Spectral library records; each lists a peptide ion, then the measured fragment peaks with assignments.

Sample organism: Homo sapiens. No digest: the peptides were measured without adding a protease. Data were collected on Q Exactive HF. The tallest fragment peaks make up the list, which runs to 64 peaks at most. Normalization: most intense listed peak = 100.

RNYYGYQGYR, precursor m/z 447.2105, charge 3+
100.113[1.6],
101.071[5.6] immonium Q,
103.040[1.5],
109.065[1.3],
112.087[1.5] immonium R-NH3,
119.050[3.8],
120.081[3.3],
129.103[8.2],
130.087[1.4],
130.768[2.3],
130.778[4.9],
130.793[2.8],
132.103[1.9],
134.090[1.5],
136.076[100.0] immonium Y,
139.076[1.4],
149.024[14.8],
158.093[3.3] y1-NH3,
167.035[2.6],
167.056[2.8],
175.120[8.8] y1,
193.098[7.1] int(YG-CO),
219.136[2.8],
221.093[2.3] int(YG),
233.150[1.7],
253.130[1.5],
265.165[3.3],
271.152[4.3] b2,
279.101[1.5],
297.082[3.3],
321.155[2.1] y2-NH3,
337.098[1.6],
338.183[1.7] y2,
343.017[3.5],
359.029[5.5],
361.026[34.6],
378.178[1.4] y3-NH3,
387.177[6.5],
395.134[2.1],
395.204[27.4] y3,
395.231[1.9],
406.220[11.4] a3,
413.145[2.2],
429.151[2.3],
430.188[2.1],
431.088[2.5],
434.215[24.3] b3,
505.252[2.5] y4-H2O,
506.237[15.0] y4-NH3,
523.115[2.4],
523.219[1.8],
523.263[26.0] y4,
569.283[3.3] a4,
597.278[4.3] b4,
626.307[9.6] a5,
637.271[1.4] b5-NH3,
654.301[55.2] b5,
686.327[4.2] y5,
719.051[8.6],
726.321[4.8] y6-NH3,
743.348[13.3] y6,
789.368[9.6] a6,
817.361[5.9] b6,
895.464[9.8]
Reliability: 0.99

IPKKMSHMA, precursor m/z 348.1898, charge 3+
74.097[3.0],
83.690[1.7],
83.698[1.5],
84.045[1.5],
84.081[8.6] immonium K-NH3,
86.097[100.0] immonium L/I,
88.076[3.8],
90.056[4.4] y1,
97.065[1.2],
99.092[2.1],
100.112[1.6],
102.055[2.1],
104.053[11.6] immonium M,
104.071[1.2],
120.081[1.8],
129.102[39.8],
130.755[2.1],
130.768[3.5],
130.778[1.7],
132.102[4.5],
136.062[1.3],
136.076[1.6],
169.086[1.8],
169.097[1.4],
178.086[1.5],
183.102[1.5],
217.082[1.2],
219.134[4.2],
221.095[6.4] y2,
225.098[2.6] int(SH),
226.155[10.5] int(PK),
244.108[1.2],
257.982[2.8],
267.123[1.2],
269.107[1.8] int(HM),
275.993[1.6],
277.107[1.2],
286.014[1.2],
295.081[1.4],
295.118[2.8],
313.092[2.3],
330.136[5.9],
330.172[1.7],
331.115[1.9],
343.186[1.2],
356.139[3.9] int(MSH),
358.155[2.7] y3,
420.225[1.9],
438.234[6.2],
445.186[2.9] y4,
456.237[1.2] y8-H2O²⁺,
484.232[5.1] int(KMSH),
576.227[4.9] y5,
612.328[3.3],
615.275[5.5],
625.248[2.4],
691.369[1.2],
704.321[20.9] y6,
709.379[5.7] int(PKKMSH),
743.372[1.9],
764.425[3.3],
832.416[6.6] y7,
840.427[1.9],
929.466[5.4] y8
Reliability: 0.99

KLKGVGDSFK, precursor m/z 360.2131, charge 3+
83.700[8.4],
84.081[100.0] immonium K-NH3,
86.097[18.2] immonium L/I,
88.076[49.6],
100.113[15.3],
120.081[22.7] immonium F,
129.102[51.5] y1-H2O,
130.086[11.1] y1-NH3,
130.770[3.8],
130.780[8.8],
130.791[4.4],
132.102[28.2],
136.076[2.7],
147.113[12.6] y1,
155.071[2.2],
158.081[5.1],
169.086[3.0],
181.086[2.0],
183.113[9.2],
185.081[2.3],
197.165[3.0],
201.123[17.0],
203.103[4.0],
204.069[2.3],
208.928[3.7],
211.108[7.1],
215.140[2.0],
219.136[3.3],
229.119[8.5],
242.187[4.2] b2,
247.129[1.9],
265.107[1.9],
279.123[4.5],
294.182[3.6] y2,
297.097[2.3],
297.133[3.8],
307.117[7.7],
307.154[2.1],
324.180[1.9],
325.091[5.7],
325.128[13.3],
325.165[3.0],
342.136[12.3],
342.154[1.9],
342.189[6.8],
342.204[1.8],
342.211[2.7] int(KGVG),
342.229[2.6],
370.281[5.6] b3,
381.213[12.7] y3,
410.277[2.1] b4-NH3,
413.219[2.2],
419.227[1.8] y8²⁺,
475.768[1.9] y9²⁺,
481.350[9.7],
496.241[4.6] y4,
513.317[1.9],
523.138[2.7],
553.262[22.4] y5,
709.352[21.5] y7,
768.425[1.9] b8-NH3,
819.773[1.8],
1002.204[2.0],
1035.776[1.9]
Reliability: 0.99